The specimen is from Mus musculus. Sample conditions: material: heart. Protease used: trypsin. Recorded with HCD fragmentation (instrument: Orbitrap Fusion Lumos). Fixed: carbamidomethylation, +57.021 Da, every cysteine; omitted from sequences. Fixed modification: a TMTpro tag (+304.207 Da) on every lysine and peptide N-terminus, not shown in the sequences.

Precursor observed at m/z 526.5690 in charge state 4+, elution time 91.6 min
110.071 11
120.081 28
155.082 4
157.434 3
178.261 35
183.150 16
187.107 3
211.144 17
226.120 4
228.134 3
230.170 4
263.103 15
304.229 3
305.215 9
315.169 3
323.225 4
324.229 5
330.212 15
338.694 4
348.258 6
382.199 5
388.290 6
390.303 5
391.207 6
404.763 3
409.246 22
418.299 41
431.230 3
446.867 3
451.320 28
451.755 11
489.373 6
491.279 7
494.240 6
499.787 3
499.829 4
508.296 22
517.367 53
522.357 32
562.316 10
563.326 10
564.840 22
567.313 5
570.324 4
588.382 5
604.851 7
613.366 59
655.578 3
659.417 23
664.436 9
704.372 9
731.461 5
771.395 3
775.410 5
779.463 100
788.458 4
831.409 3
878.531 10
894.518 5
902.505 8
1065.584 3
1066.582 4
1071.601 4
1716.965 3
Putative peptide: LVFDVPLLNEHAK
How sure: very strong
Share of listed intensity explained: 77%
Taxon: Mus musculus
Stretches of unproven order: none
Assigned peaks: 451.320 -> y1, 522.357 -> y2, 659.417 -> y3, 330.212 -> y3(2+), 788.458 -> y4, 902.505 -> y5, 451.755 -> y5(2+), 508.296 -> y6(2+), 564.840 -> y7(2+), 613.366 -> y8(2+), 409.246 -> y8(3+), 418.299 -> b1, 517.367 -> b2, 664.436 -> b3, 779.463 -> b4, 878.531 -> b5, 499.787 -> y6-NH3(2+), 604.851 -> y8-NH3(2+), 390.303 -> a1, 489.373 -> a2, 183.150 -> int PL-CO, 211.144 -> int PL, 228.134 -> int LN, 263.103 -> int FD, 324.229 -> int PLL, 494.240 -> int LNEH, 567.313 -> int PLLNE, 704.372 -> int PLLNEH, 110.071 -> Imm-H, 120.081 -> Imm-F, 305.215 -> tag ion